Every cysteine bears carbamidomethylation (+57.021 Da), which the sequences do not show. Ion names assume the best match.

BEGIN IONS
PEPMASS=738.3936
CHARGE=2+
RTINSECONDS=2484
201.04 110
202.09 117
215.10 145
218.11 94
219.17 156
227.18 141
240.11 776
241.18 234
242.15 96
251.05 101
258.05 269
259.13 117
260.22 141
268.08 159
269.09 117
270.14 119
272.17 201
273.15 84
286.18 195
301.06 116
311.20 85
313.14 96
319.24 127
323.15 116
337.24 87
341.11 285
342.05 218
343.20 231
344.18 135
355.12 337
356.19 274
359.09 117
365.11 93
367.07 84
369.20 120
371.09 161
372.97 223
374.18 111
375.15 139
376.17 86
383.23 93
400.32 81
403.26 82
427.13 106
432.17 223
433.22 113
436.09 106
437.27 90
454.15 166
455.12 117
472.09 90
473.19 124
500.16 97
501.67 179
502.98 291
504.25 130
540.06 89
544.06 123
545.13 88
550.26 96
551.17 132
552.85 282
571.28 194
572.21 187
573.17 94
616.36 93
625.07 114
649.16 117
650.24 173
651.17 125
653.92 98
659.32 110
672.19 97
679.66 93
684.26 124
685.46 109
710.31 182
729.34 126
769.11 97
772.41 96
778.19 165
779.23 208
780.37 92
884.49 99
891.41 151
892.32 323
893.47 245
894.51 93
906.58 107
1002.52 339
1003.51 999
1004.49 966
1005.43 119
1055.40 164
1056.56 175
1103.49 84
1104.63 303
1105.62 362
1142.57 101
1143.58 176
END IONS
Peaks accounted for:
260.22: y2 +LK
375.15: y3 +D
432.17: y4 +G
659.32: y6 +NI
772.41: y7 +I
227.18: b2 +LI
729.34: precursor-H2O^2
Shortlist: {"LIESM[Oxidation]NINIGDLK": "probable, 90%"}
Modified residues: oxidation on M5 | Calculated mass: 1474.7701 Da | Precursor error: +1.7 ppm | Explained intensity: 6% | Protein's organism: Bacillus subtilis | Precursor neutral mass: 1474.773 Da | Residues whose order the peaks leave open: E3-N6, N8-I9, L12-K13

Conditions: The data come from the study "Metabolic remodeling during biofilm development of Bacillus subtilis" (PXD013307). Sampled organism(s): Bacillus subtilis subsp. subtilis NCIB 3610 = ATCC 6051 = DSM 10. Digest: trypsin. Which fragmentation method? HCD. Fragments were measured at unit resolution, so match them within 0.5 m/z.